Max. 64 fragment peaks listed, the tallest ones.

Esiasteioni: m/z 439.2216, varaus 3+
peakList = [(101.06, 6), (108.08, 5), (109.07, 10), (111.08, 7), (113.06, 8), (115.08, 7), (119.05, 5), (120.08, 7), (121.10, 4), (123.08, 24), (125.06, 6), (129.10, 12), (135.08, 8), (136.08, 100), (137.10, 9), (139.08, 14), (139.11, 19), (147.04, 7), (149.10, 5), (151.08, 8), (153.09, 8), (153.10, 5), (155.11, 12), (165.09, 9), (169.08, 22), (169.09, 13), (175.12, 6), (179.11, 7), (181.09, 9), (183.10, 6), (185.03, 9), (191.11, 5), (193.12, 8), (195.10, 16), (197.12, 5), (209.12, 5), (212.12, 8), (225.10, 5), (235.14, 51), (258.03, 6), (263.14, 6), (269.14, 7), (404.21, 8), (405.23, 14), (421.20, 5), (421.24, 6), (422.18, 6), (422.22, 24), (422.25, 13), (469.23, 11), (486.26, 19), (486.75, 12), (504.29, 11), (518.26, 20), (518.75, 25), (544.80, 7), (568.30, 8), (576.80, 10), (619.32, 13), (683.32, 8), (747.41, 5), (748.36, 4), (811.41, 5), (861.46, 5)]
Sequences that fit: {"YVQNKDVFM[Oxidation]R": "99%"}
Mods: oxidation on M9
Error: +3.0 ppm
Matched intensity: 43%
Backbone bonds with an ion: 7 of 9
Species: Homo sapiens
Ion assignments:
- 136.08: imm Y
- 235.14: a_2
- 518.75: y_8-NH3++
- 518.26: y_8-H2O++
- 405.23: y_3-CH4SO
- 619.32: y_5-CH4SO
- 504.29: y_4-CH4SO
- 469.23: y_3
- 576.80: y_9++
- 683.32: y_5
- 568.30: y_4
- 544.80: y_9-CH4SO++
- 120.08: imm F
- 263.14: b_2
- 175.12: y_1
- 811.41: y_6
- 861.46: y_7-CH4SO
- 747.41: y_6-CH4SO
- 748.36: b_6

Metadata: Origin (species): Homo sapiens. The sample: strain: Kit225; material: T-cells; silac mix: unstimulated (light), IL-2 5 min (medium), IL-15 5 min (heavy); method: triple SILAC, Q Exactive; extract: phosphotyrosine immunoprecipitation. Enzyme used for proteolysis: trypsin. Fragmented using HCD.